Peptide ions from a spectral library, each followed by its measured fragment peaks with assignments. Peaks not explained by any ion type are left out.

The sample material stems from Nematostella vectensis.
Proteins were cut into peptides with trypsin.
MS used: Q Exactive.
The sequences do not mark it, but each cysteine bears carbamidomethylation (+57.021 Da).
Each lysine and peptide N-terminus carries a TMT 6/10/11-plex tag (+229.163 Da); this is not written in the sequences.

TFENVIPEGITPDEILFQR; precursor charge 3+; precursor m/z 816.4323
#1 102.054|3 immonium E
#2 120.079|3 immonium F
#3 171.110|3 internal GI
#4 175.116|12 y1
#5 199.105|19 internal TP
#6 213.084|5 internal PD
#7 227.099|25 internal PE
#8 230.167|5 cleaved tag
#9 272.156|4 internal GIT
#10 284.120|42 internal PEG
#11 303.173|4 y2
#12 331.213|7 b1
#13 342.124|10 internal PDE
#14 369.208|20 internal GITP
#15 397.202|8 internal IPEG
#16 450.239|7 y3
#17 455.207|6 internal PDEI
#18 478.279|10 b2
#19 498.248|4 internal PEGIT
#20 563.322|7 y4
#21 607.320|19 b3
#22 676.403|10 y5
#23 693.367|8 a4
#24 721.361|100 b4
#25 792.433|31 a5
#26 805.445|23 y6
#27 820.427|89 b5
#28 905.516|4 a6
#29 920.469|6 y7
#30 933.510|38 b6
#31 1017.521|49 y8
#32 1118.567|20 y9
#33 1231.651|3 y10
#34 1288.671|12 y11
#35 1417.712|3 y12
#36 1514.762|29 y13
Match confidence: strong

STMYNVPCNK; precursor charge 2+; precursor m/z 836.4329
#1 133.043|5 immonium C(cam)
#2 230.169|82 cleaved tag
#3 289.206|6 a1
#4 317.201|15 b1
#5 376.274|16 y1
#6 390.254|5 a2
#7 418.248|17 b2
#8 490.317|11 y2
#9 521.294|8 a3
#10 549.288|20 b3
#11 684.356|7 a4
#12 712.351|18 b4
#13 747.399|100 y4
#14 798.398|9 a5
#15 826.393|57 b5
#16 846.468|11 y5
#17 897.466|14 a6
#18 925.462|35 b6
#19 960.511|7 y6
#20 1123.573|6 y7
Match confidence: very strong